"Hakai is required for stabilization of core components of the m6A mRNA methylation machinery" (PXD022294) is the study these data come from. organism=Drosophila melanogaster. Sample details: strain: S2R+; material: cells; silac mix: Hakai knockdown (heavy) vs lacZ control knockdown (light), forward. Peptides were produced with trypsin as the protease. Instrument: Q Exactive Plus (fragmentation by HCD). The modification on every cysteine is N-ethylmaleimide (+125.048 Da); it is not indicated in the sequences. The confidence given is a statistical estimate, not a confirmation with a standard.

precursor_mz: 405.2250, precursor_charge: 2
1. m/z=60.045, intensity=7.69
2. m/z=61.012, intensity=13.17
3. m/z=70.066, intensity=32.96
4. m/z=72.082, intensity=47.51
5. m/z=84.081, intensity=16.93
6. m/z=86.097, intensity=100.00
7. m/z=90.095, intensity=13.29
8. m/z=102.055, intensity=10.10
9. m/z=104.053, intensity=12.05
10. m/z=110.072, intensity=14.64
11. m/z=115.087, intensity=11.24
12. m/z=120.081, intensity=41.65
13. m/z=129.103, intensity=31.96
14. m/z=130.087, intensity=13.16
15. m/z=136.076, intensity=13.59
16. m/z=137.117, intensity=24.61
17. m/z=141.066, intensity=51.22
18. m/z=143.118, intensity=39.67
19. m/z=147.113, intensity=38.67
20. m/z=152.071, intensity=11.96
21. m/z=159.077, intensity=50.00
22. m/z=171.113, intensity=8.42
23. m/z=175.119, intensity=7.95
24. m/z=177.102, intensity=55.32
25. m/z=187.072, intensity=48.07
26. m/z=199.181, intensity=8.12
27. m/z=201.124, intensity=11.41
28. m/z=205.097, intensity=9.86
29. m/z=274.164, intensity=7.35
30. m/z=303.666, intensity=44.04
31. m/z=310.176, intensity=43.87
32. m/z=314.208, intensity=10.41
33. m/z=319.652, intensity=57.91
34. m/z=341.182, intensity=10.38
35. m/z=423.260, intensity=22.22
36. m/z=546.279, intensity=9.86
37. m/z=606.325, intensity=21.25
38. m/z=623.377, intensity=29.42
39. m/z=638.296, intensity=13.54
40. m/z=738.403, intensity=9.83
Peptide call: ADSLIYK
Assignment confidence: very strong, 99%
Matched intensity: 43%
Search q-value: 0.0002
Protein: Programmed cell death protein 4 (Pdcd4, Q9VY91)
Measured neutral mass: 808.435 Da
Marked peaks:
147.113,y1
310.176,y2
423.260,y3
623.377,y5
738.403,y6
187.072,b2
129.103,y1-H2O
130.087,y1-NH3
159.077,a2
314.208,internal-SLI
60.045,immonium S
84.081,immonium K-NH3
86.097,immonium L/I
136.076,immonium Y